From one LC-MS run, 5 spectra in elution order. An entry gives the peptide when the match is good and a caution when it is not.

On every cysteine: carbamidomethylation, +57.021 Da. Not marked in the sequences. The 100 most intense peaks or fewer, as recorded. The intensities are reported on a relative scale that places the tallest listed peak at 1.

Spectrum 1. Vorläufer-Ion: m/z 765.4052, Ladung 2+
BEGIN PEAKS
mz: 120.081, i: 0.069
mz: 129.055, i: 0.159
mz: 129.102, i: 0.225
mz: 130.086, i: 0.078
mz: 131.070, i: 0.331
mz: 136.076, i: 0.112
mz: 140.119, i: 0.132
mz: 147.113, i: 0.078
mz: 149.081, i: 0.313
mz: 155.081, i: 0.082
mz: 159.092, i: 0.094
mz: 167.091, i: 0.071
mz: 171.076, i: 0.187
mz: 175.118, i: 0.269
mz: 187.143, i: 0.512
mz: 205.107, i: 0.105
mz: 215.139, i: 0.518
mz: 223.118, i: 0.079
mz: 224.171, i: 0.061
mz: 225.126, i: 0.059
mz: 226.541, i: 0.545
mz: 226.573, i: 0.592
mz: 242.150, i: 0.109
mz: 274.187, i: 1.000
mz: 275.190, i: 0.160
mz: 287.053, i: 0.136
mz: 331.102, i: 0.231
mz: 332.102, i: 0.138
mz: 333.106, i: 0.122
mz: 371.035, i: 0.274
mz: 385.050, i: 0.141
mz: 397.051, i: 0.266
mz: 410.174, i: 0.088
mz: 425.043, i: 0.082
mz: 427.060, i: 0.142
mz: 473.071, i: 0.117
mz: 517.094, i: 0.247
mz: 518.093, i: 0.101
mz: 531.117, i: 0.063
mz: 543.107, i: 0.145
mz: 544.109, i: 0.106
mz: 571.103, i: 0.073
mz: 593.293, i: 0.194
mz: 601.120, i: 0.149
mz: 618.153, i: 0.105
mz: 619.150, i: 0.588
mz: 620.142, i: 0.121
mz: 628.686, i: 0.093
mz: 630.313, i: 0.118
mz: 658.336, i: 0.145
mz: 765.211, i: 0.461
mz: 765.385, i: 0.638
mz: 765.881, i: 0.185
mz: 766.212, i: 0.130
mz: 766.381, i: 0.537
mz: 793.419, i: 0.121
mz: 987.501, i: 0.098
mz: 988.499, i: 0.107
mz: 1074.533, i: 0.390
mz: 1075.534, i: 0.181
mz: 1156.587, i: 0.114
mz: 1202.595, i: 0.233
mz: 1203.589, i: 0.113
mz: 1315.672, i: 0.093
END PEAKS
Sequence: TLLQSGHQYLDVR
Confidence in the match: confident, 99%
Bond coverage: 7 of 12
Observed mass: 1528.796 Da
Matched peaks: 175.118 y_1 +R, 274.187 y_2 +V, 793.419 y_6, 987.501 y_8 +GH, 1074.533 y_9 +S, 1202.595 y_10 +Q, 1315.672 y_11 +L, 658.336 y_11++, 215.139 b_2 +TL, 187.143 a_2, 136.076 imm. Y, 275.190 y_2 13C, 988.499 y_8 13C, 1075.534 y_9 13C, 1203.589 y_10 13C

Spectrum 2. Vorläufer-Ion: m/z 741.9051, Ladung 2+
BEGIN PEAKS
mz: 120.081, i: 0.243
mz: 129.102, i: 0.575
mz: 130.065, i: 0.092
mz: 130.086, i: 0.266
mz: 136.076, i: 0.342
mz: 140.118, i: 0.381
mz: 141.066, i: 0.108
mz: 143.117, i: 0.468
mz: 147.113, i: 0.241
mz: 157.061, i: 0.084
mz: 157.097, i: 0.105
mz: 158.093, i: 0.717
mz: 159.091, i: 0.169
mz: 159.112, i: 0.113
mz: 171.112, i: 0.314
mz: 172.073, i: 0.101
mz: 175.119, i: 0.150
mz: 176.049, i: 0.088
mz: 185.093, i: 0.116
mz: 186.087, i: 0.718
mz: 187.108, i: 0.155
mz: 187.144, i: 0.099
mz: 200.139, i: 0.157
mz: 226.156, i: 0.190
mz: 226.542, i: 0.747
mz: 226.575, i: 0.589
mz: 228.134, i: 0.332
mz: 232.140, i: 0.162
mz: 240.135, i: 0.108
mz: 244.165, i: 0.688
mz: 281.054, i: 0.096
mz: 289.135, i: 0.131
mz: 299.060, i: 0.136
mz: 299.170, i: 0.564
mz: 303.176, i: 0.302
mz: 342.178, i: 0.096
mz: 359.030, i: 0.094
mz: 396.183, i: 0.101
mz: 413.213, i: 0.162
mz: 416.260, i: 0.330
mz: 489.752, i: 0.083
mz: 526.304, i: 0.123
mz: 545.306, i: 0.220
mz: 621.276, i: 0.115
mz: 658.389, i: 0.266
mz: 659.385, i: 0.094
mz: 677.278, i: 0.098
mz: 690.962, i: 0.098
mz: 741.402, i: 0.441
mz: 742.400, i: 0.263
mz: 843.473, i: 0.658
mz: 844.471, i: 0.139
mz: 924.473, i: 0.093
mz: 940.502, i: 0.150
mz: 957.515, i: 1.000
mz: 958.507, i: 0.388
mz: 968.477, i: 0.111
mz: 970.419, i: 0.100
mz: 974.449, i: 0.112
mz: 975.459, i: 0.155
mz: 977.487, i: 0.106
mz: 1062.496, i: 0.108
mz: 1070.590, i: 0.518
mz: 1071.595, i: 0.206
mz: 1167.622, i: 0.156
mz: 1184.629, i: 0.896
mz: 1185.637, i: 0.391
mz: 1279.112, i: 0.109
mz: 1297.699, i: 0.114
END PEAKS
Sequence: NALNLNGQLEIAGR
Confidence in the match: confident, 99%
Bond coverage: 11 of 13
Observed mass: 1481.796 Da
Matched peaks: 175.119 y_1 +R, 232.140 y_2 +G, 303.176 y_3 +A, 416.260 y_4 +I, 545.306 y_5 +E, 658.389 y_6 +L, 843.473 y_8 +GQ, 957.515 y_9 +N, 1070.590 y_10 +L, 1184.629 y_11 +N, 186.087 b_2 +NA, 299.170 b_3 +L, 413.213 b_4 +N, 526.304 b_5 +L, 1167.622 y_11-NH3, 396.183 b_4-NH3, 158.093 a_2, 172.073 int NG, 200.139 int LN-CO, 228.134 int LN, 342.178 int NLN, 844.471 y_8 13C, 1071.595 y_10 13C, 1185.637 y_11 13C

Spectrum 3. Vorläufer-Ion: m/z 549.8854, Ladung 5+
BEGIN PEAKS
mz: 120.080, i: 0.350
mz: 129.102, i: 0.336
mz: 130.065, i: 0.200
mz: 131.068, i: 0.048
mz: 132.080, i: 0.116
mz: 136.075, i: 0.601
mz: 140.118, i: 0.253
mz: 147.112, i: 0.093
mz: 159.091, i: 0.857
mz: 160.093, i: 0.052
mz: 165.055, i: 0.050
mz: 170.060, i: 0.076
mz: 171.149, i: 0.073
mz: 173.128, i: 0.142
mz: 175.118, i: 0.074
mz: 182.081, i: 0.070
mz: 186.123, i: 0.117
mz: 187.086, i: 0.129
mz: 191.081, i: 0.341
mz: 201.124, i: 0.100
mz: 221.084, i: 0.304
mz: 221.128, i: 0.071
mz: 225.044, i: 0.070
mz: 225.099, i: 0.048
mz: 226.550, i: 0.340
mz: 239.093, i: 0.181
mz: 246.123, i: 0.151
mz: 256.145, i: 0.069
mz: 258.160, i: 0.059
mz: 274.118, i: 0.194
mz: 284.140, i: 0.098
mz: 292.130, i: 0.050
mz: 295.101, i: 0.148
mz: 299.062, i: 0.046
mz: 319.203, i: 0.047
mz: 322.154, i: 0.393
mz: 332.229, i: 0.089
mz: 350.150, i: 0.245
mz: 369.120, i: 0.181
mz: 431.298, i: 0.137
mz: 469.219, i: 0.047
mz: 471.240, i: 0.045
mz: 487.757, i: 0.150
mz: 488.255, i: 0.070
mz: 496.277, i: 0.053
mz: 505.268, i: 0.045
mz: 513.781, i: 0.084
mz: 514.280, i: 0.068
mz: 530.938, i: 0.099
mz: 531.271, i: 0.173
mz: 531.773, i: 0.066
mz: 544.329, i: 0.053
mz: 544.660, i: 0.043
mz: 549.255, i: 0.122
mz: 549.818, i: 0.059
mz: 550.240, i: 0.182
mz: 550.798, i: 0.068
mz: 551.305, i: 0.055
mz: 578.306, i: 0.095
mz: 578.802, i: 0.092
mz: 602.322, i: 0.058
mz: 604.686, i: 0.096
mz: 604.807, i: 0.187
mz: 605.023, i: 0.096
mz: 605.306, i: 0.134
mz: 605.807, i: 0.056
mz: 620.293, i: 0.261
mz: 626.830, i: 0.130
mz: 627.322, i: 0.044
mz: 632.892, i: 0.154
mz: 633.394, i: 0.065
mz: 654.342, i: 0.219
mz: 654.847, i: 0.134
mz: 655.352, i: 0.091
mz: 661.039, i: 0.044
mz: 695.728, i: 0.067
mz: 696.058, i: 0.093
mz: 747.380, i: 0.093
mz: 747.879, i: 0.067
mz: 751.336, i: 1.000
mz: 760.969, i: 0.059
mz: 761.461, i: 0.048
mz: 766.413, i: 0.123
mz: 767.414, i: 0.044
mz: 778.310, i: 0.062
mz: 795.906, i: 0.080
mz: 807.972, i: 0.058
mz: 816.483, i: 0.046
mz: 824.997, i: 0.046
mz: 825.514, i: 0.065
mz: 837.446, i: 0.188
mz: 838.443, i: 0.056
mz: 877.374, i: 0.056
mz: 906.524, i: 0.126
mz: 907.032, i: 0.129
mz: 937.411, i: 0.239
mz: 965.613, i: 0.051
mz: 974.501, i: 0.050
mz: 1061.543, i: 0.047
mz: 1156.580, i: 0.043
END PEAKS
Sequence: VKHWITFNEPWVFSHAGYDVGKK
Confidence in the match: confident, 99%
Bond coverage: 12 of 22
Observed mass: 2744.391 Da
Matched peaks: 147.112 y_1 +K, 332.229 y_3 +GK, 431.298 y_4 +V, 766.413 y_7 +GYD, 256.145 y_7+++, 837.446 y_8 +A, 974.501 y_9 +H, 487.757 y_9++, 1061.543 y_10 +S, 531.271 y_10++, 604.807 y_11++ +F, 654.342 y_12++ +V, 747.380 y_13++ +W, 795.906 y_14++ +P, 530.938 y_14+++, 513.781 b_8++, 578.306 b_9++ +E, 626.830 b_10++ +P, 129.102 y_1-H2O, 505.268 b_8-NH3++, 292.130 int AGY, 120.080 imm. F, 136.075 imm. Y, 159.091 imm. W, 160.093 imm. W 13C, 488.255 y_9++ 13C, 514.280 b_8++ 13C, 531.773 y_10++ 13C, 578.802 b_9++ 13C, 605.306 y_11++ 13C, 605.807 y_11++ 13C2, 654.847 y_12++ 13C, 655.352 y_12++ 13C2, 747.879 y_13++ 13C, 767.414 y_7 13C, 838.443 y_8 13C

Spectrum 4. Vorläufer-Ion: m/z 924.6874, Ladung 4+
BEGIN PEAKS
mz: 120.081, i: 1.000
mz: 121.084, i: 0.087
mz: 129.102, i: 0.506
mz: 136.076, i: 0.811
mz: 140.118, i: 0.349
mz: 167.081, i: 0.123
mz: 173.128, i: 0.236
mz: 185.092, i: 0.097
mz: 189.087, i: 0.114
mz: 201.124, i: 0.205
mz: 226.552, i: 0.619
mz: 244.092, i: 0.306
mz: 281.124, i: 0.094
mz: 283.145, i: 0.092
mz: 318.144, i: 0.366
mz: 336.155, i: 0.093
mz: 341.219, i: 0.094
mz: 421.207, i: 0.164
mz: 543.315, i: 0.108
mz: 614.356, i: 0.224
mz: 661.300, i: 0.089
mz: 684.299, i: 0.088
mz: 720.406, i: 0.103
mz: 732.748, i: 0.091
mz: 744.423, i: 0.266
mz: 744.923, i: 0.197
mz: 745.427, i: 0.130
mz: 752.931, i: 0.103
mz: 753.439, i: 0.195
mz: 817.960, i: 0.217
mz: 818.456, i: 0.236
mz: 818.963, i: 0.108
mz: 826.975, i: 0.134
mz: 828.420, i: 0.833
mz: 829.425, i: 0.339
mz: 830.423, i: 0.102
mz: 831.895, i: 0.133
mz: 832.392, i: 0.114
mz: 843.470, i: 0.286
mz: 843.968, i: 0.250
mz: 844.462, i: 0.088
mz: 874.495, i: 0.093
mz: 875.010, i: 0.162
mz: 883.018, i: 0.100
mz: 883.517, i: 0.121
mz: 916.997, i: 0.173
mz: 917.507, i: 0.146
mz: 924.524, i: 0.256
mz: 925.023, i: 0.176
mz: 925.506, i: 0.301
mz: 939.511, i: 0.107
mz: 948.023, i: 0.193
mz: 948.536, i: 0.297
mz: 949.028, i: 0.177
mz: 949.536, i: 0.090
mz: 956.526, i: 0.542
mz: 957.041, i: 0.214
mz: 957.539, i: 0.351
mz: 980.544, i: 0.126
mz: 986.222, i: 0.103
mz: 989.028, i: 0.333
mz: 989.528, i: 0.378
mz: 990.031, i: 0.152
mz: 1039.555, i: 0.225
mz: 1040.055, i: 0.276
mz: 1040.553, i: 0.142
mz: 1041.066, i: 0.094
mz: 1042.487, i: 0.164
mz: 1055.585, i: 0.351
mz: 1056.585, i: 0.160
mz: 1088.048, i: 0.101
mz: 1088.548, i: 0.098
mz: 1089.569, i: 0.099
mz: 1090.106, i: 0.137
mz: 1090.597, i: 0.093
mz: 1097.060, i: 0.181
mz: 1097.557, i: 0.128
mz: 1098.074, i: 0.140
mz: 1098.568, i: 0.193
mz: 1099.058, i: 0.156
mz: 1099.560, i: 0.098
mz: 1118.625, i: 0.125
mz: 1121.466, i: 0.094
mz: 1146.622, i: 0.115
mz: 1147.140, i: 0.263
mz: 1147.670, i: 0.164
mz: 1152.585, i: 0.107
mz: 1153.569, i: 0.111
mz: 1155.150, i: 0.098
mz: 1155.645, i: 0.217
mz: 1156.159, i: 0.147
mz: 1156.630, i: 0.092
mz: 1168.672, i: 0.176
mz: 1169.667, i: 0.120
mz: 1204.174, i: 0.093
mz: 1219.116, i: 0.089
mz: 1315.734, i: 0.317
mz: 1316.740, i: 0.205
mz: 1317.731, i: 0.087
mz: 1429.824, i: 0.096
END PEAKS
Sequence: STFYNANEGYLDQDTGSFGAEIFIVKPAQQQEK
Confidence in the match: fairly confident, 90%
Bond coverage: 13 of 32
Observed mass: 3694.720 Da
Matched peaks: 828.420 y_7, 956.526 y_8 +K, 1055.585 y_9 +V, 1168.672 y_10 +I, 1315.734 y_11 +F, 843.470 y_15++, 916.997 y_16++ +F, 989.028 y_18++ +GS, 1039.555 y_19++ +T, 1097.060 y_20++ +D, 189.087 b_2 +ST, 336.155 b_3 +F, 684.299 b_6 +YNA, 129.102 y_1-H2O, 1088.048 y_20-H2O++, 1152.585 y_21-NH3++, 318.144 b_3-H2O, 120.081 imm. F, 136.076 imm. Y, 121.084 imm. F 13C, 829.425 y_7 13C, 830.423 y_7 13C2, 843.968 y_15++ 13C, 844.462 y_15++ 13C2, 917.507 y_16++ 13C, 989.528 y_18++ 13C, 990.031 y_18++ 13C2, 1040.055 y_19++ 13C, 1040.553 y_19++ 13C2, 1056.585 y_9 13C, 1088.548 y_20-H2O++ 13C, 1097.557 y_20++ 13C, 1169.667 y_10 13C, 1316.740 y_11 13C

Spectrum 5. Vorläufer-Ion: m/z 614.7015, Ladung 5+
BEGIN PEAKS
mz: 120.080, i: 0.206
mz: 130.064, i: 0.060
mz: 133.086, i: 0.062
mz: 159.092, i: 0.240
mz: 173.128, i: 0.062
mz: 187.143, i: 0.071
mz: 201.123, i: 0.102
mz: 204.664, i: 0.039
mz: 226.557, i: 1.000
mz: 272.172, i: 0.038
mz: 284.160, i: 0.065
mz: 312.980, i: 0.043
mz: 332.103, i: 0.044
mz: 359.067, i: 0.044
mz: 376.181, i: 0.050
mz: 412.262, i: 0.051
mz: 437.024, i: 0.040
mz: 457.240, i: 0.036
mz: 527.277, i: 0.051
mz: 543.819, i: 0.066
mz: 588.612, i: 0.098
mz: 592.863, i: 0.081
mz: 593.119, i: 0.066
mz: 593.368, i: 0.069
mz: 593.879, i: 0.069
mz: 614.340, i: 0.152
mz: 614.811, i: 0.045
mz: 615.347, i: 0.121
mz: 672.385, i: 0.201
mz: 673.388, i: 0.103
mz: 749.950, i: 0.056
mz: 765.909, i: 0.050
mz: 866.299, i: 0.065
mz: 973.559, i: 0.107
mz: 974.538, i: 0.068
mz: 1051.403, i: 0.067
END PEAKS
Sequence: SKCDGMDAWIFDIDDTLLSTIPYHKK
Confidence in the match: tentative, 60%
Observed mass: 3068.471 Da
Matched peaks: 412.262 y_3 +HKK, 672.385 y_5 +PY, 973.559 y_8 +STI, 543.819 y_9++ +L, 765.909 y_13++, 1051.403 b_9, 120.080 imm. F, 159.092 imm. W, 673.388 y_5 13C

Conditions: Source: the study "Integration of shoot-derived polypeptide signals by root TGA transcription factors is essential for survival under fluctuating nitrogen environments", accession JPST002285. Sample origin: Arabidopsis thaliana. The study asks how root TGA1 and TGA4 transcription factors integrate shoot-derived nitrogen deficiency signals (CEPD1, CEPD2, CEPDL2) and sufficiency signals (GrxS1-S8) to regulate high-affinity nitrate uptake in Arabidopsis. Co-immunoprecipitation proteomics from Arabidopsis analysed on an Orbitrap Exploris 480. The digest was prepared with trypsin. Spectra from Orbitrap Exploris 480, fragmentation method HCD.